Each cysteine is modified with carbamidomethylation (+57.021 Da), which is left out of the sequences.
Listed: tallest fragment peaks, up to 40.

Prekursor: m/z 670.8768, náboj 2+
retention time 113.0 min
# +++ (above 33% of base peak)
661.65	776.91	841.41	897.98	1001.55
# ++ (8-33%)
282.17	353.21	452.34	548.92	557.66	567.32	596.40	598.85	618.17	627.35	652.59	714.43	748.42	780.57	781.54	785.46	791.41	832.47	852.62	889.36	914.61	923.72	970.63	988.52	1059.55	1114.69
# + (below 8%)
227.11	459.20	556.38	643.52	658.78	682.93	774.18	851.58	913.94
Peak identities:
mz,ion
282.17,y2
353.21,y3
452.34,y4
567.32,y5
714.43,y6
785.46,y7
914.61,y8
1001.55,y9
1114.69,y10
227.11,b2
556.38,b5
627.35,b6
889.36,b8
988.52,b9
1059.55,b10
548.92,y10-H2O++
970.63,b9-H2O
661.65,parent-H2O++
Call: LLLSEAFDVAPR[Label:13C(6)15N(4)]
Posterior probability: 99%
Also possible: nothing close
Error: +1.1 ppm
Cleavages seen: 9 of 11
Residues the ladder does not order: P11-R12

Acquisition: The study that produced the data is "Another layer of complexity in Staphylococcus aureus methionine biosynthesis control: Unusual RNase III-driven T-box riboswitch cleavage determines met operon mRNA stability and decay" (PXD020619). Sample species: Staphylococcus aureus subsp. aureus str. Newman. The peptides come from proteins digested with trypsin. Frag. method: CID. Fragment masses are of low resolution, good to about 0.5 m/z.